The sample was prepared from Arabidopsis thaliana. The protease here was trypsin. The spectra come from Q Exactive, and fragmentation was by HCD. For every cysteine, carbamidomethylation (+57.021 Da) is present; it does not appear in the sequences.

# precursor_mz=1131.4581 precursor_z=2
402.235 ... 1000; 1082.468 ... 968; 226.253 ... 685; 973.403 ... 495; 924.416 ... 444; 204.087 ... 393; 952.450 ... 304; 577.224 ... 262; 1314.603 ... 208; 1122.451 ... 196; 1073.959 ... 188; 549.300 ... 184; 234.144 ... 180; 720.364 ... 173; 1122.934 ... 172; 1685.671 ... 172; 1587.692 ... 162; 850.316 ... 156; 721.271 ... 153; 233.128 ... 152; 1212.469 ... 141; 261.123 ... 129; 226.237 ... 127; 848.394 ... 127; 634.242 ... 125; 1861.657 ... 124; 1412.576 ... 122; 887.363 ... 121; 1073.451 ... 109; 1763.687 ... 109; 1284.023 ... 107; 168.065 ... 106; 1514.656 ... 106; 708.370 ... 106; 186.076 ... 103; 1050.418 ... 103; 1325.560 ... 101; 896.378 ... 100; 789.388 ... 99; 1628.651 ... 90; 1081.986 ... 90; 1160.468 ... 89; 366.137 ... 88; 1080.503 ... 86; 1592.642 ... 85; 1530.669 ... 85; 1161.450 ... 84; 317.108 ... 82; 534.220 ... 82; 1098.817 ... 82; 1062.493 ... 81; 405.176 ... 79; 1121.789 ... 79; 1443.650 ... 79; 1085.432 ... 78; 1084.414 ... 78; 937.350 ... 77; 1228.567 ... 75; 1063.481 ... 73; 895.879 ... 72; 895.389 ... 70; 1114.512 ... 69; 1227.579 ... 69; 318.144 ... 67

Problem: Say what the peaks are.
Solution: y2 +SK (234.144), y4 +PA (402.235), y5 +F (549.300), y7 +GN (720.364), y8 +S[Phospho] (887.363), y9 +Y (1050.418), y11 +FQ (1325.560), y12 +S (1412.576), y14 +SE (1628.651), y15 +G (1685.671), y17^2+ +PY (973.403), b4 (317.108), b6 +PY (577.224), b7 +G (634.242), b8 +S (721.271), b9 +E (850.316), b10 +S (937.350), b11 +F (1084.414), b12 +Q (1212.469), y8-98 (789.388), y9-98 (952.450), y10-98 (1080.503), y10-18 (1160.468), y10-17 (1161.450), y11-98 (1227.579), y12-98 (1314.603), y13-98 (1443.650), y14-98 (1530.669), y15-98 (1587.692), y17-98^2+ (924.416), precursor-98^2+ (1082.468), precursor-18^2+ (1122.451), precursor-17^2+ (1122.934), int. PY-28 (233.128), int. PY (261.123), int. PYG (318.144), int. PYGS (405.176), int. PYGSE (534.220)

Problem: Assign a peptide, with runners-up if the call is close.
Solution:
1. GSGDPYGSESFQYS[Phospho]GNFPASK: 99%